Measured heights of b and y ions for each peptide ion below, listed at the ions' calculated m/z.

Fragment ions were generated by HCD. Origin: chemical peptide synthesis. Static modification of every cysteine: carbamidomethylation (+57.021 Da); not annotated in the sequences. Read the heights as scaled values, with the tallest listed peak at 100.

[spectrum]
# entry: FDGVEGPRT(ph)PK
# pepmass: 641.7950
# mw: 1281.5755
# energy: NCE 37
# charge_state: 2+
            m/e    Relative [%]      annotation
         147.11              30              y1
         244.17              97              y2
         263.10              70              b2
         320.12             100              b3
         368.18               5            y6^2
         419.19               9              b4
         432.70               4            y7^2
         510.75              17            y9^2
         735.35              20              y6
         858.41               6              b8
         864.40              11              y7
        1020.49               9              y9

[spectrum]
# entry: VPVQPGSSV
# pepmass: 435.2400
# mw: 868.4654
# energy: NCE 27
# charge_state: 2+
            m/e    Relative [%]      annotation
         118.09             100              y1
         197.13              19              b2
         205.12              74              y2
         292.15               5              y3
         296.20              10              b3
         424.26              76              b4
         446.22              63              y5
         578.33              28              b6
         665.36              44              b7
         752.39              75              b8

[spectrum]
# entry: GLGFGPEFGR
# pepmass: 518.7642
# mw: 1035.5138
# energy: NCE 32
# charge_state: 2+
            m/e    Relative [%]      annotation
         171.11              20              b2
         175.12               3              y1
         228.13              23              b3
         232.14               6              y2
         303.16              22            y5^2
         331.67              13            y6^2
         379.21              15              y3
         405.20               3            y7^2
         508.25               6              y4
         605.30              42              y5
         662.33             100              y6
         809.39              13              y7
         866.42              57              y8

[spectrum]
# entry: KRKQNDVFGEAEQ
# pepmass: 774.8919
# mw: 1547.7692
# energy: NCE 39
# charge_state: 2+
            m/e    Relative [%]      annotation
         147.08             100              y1
         276.12               9              y2
         285.20              10              b2
         347.16               6              y3
         385.72              14            b6^2
         413.30               8              b3
         435.25              17            b7^2
         508.79              17            b8^2
         537.30              14            b9^2
         541.36               6              b4
         601.82              28           b10^2
         637.34              18           b11^2
         655.40               8              b5
         701.86               9           b12^2
         770.43              85              b6
         869.50              19              b7
        1016.56              17              b8
        1073.59              10              b9
        1202.63              23             b10
        1273.66               6             b11
        1402.71               5             b12

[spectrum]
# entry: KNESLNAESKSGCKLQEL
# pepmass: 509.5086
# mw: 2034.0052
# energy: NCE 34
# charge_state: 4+
            m/e    Relative [%]      annotation
         132.10              66              y1
         230.11               5            b4^2
         261.14               7              y2
         286.66               2            b5^2
         343.68               5            b6^2
         372.19              29              b3
         379.20               7            b7^2
         389.20               9              y3
         459.22             100              b4
         487.23               5            b9^2
         502.29               2              y4
         531.78              12            y9^2
         551.28               2           b10^2
         555.28              14           y15^3
         572.30              64              b5
         575.30              63           y10^2
         592.30               2           b16^3
         594.80               2           b11^2
         623.31               4           b12^2
         639.82              27           y11^2
         675.34              37           y12^2
         686.35              23              b6
         703.32               7           b13^2
         732.36              16           y13^2
         757.38               9              b7
         767.37               2           b14^2
         790.41               4              y6
         847.43               7              y7
         886.43               2              b8
         934.47              18              y8
        1062.56               2              y9
        1149.59               2             y10

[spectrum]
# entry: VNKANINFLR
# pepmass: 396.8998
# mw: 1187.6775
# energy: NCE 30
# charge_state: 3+
            m/e    Relative [%]      annotation
         175.12              53              y1
         214.12               7              b2
         218.14               3            y3^2
         264.15               1            b5^2
         288.20              42              y2
         342.21              12              b3
         413.25              11              b4
         435.27             100              y3
         488.29               2            y8^2
         527.29              50              b5
         549.31              94              y4
         640.38              16              b6
         662.40               6              y5
         754.42               2              b7
         776.44               3              y6
         847.48               3              y7

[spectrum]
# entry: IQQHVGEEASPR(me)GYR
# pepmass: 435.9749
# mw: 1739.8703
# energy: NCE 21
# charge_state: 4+
            m/e    Relative [%]      annotation
         242.15              15              b2
         254.14               4            b4^2
         303.67               7            b5^2
         332.18               2            b6^2
         375.21               2            y6^2
         396.70               2            b7^2
         410.72               8            y7^2
         412.21               8           y11^3
         457.90              13           y12^3
         461.22               2            b8^2
         475.25              10            y8^2
         500.58              60           y13^3
         507.27              12              b4
         539.77              10            y9^2
         543.27             100           y14^3
         568.28              71           y10^2
         617.81              19           y11^2
         686.34               9           y12^2